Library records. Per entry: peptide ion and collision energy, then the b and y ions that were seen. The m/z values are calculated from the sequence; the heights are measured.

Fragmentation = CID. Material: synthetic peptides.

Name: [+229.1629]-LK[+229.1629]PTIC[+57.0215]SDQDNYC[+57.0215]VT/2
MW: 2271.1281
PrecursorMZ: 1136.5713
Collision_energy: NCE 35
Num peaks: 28
343.254 2 b1
379.165 2 y3
656.271 4 y5
687.397 30 b8++
700.512 33 b2
751.426 7 b9++
771.298 2 y6
797.565 2 b3
808.940 63 b10++
865.961 48 b11++
898.613 11 b4
899.356 5 y7
947.493 70 b12++
1011.697 20 b5
1014.383 3 y8
1027.508 93 b13++
1077.042 100 b14++
1101.415 9 y9
1171.727 2 b6
1258.759 3 b7
1261.446 2 y10
1373.786 25 b8
1374.530 14 y11
1501.845 5 b9
1572.630 13 y13
1616.872 7 b10
1730.915 2 b11
1893.978 4 b12

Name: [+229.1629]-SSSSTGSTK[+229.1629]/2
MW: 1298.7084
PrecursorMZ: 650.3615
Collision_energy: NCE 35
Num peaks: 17
317.202 49 b1
376.276 100 y1
404.234 32 b2
477.323 56 y2
491.266 71 b3
492.264 19 y8++
564.355 32 y3
578.298 51 b4
621.377 98 y4
679.346 51 b5
722.425 65 y5
736.367 17 b6
809.457 63 y6
823.399 52 b7
896.489 78 y7
924.447 25 b8
983.521 94 y8

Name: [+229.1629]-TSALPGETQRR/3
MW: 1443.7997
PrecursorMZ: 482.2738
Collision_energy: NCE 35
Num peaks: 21
175.119 20 y1
230.143 11 y3++
280.667 39 y4++
331.220 8 y2
345.188 4 y5++
373.699 4 y6++
418.250 16 b2
422.225 57 y7++
459.279 9 y3
489.287 64 b3
514.286 5 y9++
557.801 22 y10++
560.326 7 y4
602.371 100 b4
635.851 68 b10++
689.369 1 y5
746.390 4 y6
756.445 4 b6
843.443 7 y7
885.488 14 b7
1114.596 1 y10

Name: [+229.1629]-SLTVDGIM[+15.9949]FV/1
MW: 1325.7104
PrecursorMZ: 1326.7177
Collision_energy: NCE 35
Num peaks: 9
430.286 4 b2
531.334 8 b3
630.402 14 b4
745.429 100 b5
802.451 20 b6
897.439 3 y8
915.535 56 b7
1062.570 25 b8
1209.639 49 b9

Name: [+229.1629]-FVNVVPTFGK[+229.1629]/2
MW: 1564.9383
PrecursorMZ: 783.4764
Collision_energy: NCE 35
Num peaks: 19
376.276 15 y1
377.239 25 b1
389.737 1 y5++
433.297 20 y2
476.307 23 b2
580.366 23 y3
590.350 55 b3
681.413 8 y4
689.418 100 b4
778.466 12 y5
788.487 21 b5
877.534 44 y6
885.540 1 b6
976.603 20 y7
986.587 4 b7
1090.646 26 y8
1133.656 3 b8
1189.714 19 y9
1190.677 11 b9

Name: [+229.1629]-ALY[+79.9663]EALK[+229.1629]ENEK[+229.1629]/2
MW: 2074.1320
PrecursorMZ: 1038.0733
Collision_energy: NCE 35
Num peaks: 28
301.207 16 b1
376.276 63 y1
414.291 34 b2
505.318 22 y2
609.877 3 y6++
619.361 87 y3
645.395 15 y7++
657.321 30 b3
664.375 7 b7++
709.916 6 y8++
728.896 6 b8++
748.404 93 y4
786.364 89 b4
831.431 15 y9++
850.439 47 b10++
857.401 62 b5
887.973 81 y10++
970.485 75 b6
1105.662 100 y5
1218.746 51 y6
1289.783 90 y7
1327.743 87 b7
1418.826 37 y8
1456.785 84 b8
1570.828 23 b9
1661.855 18 y9
1699.871 58 b10
1774.939 18 y10